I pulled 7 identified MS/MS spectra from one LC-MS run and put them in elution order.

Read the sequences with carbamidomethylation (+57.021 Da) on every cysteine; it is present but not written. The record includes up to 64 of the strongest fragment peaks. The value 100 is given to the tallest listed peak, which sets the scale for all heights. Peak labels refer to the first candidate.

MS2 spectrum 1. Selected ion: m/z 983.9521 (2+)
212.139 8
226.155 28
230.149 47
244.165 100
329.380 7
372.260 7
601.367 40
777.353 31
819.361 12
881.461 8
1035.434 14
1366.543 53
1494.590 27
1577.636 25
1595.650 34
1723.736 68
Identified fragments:
m/z 212.14: int TK-18
m/z 226.16: y2-18
m/z 230.15: int TK
m/z 244.17: y2
m/z 372.26: y3
m/z 601.37: y6
m/z 819.36: b7
m/z 1035.43: b9
m/z 1366.54: b12
m/z 1494.59: b14
m/z 1577.64: b15-18
m/z 1595.65: b15
m/z 1723.74: b16
Best match: ERAEGFESESEDGATKPK - 85%
Calculated monoisotopic mass: 1965.8916 Da | Source protein: Ankyrin-2 (Ank2, Q8C8R3) | Observed mass: 1965.890 Da

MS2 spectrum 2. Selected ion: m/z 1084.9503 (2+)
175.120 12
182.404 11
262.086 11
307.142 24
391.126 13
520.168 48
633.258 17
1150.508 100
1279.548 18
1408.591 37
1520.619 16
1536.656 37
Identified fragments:
m/z 262.09: b2
m/z 307.14: y2
m/z 391.13: b3
m/z 520.17: b4
m/z 633.26: b5
m/z 1150.51: y10
m/z 1279.55: y11
m/z 1408.59: y12
m/z 1536.66: y13
Best match: M[+15.9949]NEEIQEEPATSEDKDCK - 90%
Calculated monoisotopic mass: 2167.8885 Da | Source protein: Ankyrin-2 (Ank2, Q8C8R3) | Observed mass: 2167.886 Da

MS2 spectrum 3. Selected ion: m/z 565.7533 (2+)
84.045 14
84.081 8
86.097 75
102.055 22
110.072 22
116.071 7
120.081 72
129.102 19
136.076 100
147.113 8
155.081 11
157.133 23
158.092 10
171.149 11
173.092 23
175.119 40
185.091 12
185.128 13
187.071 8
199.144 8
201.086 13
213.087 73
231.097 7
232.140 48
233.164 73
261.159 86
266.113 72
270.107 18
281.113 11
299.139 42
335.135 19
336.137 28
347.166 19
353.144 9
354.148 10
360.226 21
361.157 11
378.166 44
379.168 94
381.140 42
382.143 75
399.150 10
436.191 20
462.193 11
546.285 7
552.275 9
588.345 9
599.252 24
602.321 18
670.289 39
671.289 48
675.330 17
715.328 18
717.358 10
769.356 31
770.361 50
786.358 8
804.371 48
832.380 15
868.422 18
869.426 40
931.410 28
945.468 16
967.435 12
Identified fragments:
m/z 84.05: immonium E-18
m/z 86.10: immonium L/I
m/z 102.06: immonium E
m/z 136.08: immonium Y
m/z 158.09: y1-17
m/z 175.12: y1
m/z 299.14: a2
m/z 546.29: y4
m/z 675.33: y5
m/z 786.36: y6-18
m/z 804.37: y6
m/z 967.44: y7
Best match: YYEEELER - 99%
Calculated monoisotopic mass: 1129.4928 Da | Source protein: Oligophrenin-1 (Ophn1, Q99J31) | Observed mass: 1129.492 Da

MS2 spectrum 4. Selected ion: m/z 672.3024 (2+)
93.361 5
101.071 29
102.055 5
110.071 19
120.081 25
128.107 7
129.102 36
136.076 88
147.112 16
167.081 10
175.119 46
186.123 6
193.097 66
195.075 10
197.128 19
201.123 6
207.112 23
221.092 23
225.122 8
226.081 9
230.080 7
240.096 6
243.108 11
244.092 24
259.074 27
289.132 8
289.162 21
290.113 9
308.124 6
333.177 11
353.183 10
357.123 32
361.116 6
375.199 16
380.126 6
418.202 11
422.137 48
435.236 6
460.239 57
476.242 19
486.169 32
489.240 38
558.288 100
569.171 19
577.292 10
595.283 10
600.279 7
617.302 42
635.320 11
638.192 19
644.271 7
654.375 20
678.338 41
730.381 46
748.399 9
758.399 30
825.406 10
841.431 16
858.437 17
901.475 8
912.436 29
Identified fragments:
m/z 101.07: immonium Q
m/z 102.06: immonium E
m/z 175.12: y1
m/z 289.16: y2
m/z 357.12: b3
m/z 418.20: y3
m/z 486.17: b4
m/z 489.24: y4
m/z 600.28: y5-17
m/z 617.30: y5
m/z 730.38: y6
m/z 841.43: y7-17
m/z 858.44: y7
Best match: [-17.0265]-QMNEQLQAENR - 99%
Calculated monoisotopic mass: 1342.5936 Da | Source protein: Protein phosphatase 1 regulatory subunit (Ppp1r12b, A6H644) | Observed mass: 1342.590 Da

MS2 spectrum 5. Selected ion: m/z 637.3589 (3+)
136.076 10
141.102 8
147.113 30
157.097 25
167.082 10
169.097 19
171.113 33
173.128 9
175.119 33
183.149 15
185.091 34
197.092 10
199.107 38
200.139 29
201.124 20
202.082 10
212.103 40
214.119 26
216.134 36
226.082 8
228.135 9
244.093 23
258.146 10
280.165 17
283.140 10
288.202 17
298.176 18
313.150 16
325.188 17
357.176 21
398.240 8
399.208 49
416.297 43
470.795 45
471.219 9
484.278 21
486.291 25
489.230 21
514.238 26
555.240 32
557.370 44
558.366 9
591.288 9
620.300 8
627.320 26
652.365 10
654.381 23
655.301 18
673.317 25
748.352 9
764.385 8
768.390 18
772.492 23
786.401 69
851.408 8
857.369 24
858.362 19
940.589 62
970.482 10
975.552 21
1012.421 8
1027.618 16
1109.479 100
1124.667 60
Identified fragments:
m/z 147.11: y1
m/z 199.11: b2-17
m/z 216.13: b2
m/z 280.17: int PSL-18
m/z 298.18: int PSL
m/z 470.80: y9^2
m/z 471.22: b5-18
m/z 489.23: b5
m/z 557.37: y5
m/z 654.38: y13-17^2
m/z 655.30: b7-18
m/z 673.32: b7
m/z 768.39: b8-18
m/z 772.49: y7
m/z 786.40: b8
m/z 940.59: y9
m/z 970.48: b10
m/z 1027.62: y10
m/z 1124.67: y11
Best match: SKGSEPSLPSPASKPISLK - 99%
Calculated monoisotopic mass: 1909.0520 Da | Source protein: [F-actin]-monooxygenase MICAL3 (Mical3, Q8CJ19) | Observed mass: 1909.055 Da

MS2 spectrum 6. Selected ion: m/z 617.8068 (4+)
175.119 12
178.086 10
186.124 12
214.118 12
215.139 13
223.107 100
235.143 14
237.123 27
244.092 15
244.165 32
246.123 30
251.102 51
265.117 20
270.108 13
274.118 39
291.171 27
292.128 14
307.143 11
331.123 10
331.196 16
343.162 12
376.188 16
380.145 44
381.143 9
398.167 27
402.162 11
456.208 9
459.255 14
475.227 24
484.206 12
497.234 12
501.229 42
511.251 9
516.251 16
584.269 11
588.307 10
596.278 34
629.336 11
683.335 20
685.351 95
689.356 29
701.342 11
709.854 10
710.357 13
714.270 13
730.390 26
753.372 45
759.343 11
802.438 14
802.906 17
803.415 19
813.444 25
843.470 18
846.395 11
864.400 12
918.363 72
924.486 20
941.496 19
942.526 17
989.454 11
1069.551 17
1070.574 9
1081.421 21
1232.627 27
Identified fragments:
m/z 244.17: y2
m/z 270.11: b3-18
m/z 331.12: int SEN
m/z 331.20: y3
m/z 343.16: int ENV
m/z 402.16: b4
m/z 459.26: y4
m/z 484.21: b5-17
m/z 501.23: b5
m/z 683.34: b7-18
m/z 685.35: y6
m/z 701.34: b7
m/z 709.85: y11^2
m/z 710.36: y11^2 isotope
m/z 753.37: y12^2
m/z 802.91: y13^2
m/z 803.42: y13^2 isotope
m/z 813.44: y7
m/z 846.40: b8-18
m/z 864.40: b8
m/z 924.49: y8-17
m/z 941.50: y8
m/z 1069.55: y9
m/z 1232.63: y10
Best match: ASENVVTYVSWYQQKPEQSPK - 99%
Calculated monoisotopic mass: 2467.2020 Da | Source protein: Ig kappa chain V-V region MOPC 21 (P01634) | Observed mass: 2467.198 Da

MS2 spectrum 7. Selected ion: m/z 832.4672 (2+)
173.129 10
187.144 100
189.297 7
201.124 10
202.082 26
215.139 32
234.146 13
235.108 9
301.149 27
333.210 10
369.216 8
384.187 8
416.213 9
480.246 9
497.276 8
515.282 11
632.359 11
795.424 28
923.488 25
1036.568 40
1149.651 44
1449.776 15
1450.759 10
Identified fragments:
m/z 173.13: int IS-28
m/z 187.14: a2
m/z 201.12: int IS
m/z 202.08: int SN
m/z 215.14: b2
m/z 234.15: y2
m/z 235.11: int YA
m/z 301.15: int SNV
m/z 333.21: y3
m/z 416.21: b4
m/z 497.28: b5-18
m/z 515.28: b5
m/z 632.36: y6
m/z 795.42: y7
m/z 923.49: y8
m/z 1036.57: y9
m/z 1149.65: y10
m/z 1449.78: y13
Best match: TISNVLLQYADIVSK - 99%
Calculated monoisotopic mass: 1662.9192 Da | Source protein: Protein unc-13 homolog A (Unc13a, Q4KUS2) | Observed mass: 1662.920 Da

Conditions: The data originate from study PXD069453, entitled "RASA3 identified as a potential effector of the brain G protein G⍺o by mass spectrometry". Organism of origin: Mus musculus. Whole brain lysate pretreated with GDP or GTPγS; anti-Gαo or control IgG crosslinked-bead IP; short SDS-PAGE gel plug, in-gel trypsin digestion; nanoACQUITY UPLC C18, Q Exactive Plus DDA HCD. Experimental condition: material: whole brain lysate immunoprecipitate; treatment: control IgG IP; extract: gel plug in-gel tryptic digest. The protein sample was treated with trypsin for digestion. The spectra were recorded on Q Exactive Plus.